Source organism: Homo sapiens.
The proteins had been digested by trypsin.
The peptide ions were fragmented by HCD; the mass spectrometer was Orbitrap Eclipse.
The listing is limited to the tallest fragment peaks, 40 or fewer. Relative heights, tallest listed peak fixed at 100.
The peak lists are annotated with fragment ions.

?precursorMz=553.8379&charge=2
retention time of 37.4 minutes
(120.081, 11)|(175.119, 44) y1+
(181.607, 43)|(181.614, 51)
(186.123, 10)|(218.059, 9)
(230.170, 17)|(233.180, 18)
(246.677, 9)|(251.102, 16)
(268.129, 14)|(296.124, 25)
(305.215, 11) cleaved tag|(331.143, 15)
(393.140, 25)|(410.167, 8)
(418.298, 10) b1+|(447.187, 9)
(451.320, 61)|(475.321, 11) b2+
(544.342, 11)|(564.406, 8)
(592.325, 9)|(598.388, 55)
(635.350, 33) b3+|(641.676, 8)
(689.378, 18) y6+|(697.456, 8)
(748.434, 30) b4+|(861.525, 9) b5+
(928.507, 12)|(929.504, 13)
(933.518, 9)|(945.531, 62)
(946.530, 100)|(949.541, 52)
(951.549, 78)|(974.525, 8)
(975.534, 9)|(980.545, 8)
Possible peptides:
1) (+304.21)-LGC(+57.02)LLAR, probability 0.50
2) (+304.21)-IGC(+57.02)LLAR, probability 0.50
The sequence fits with Ile and with Leu.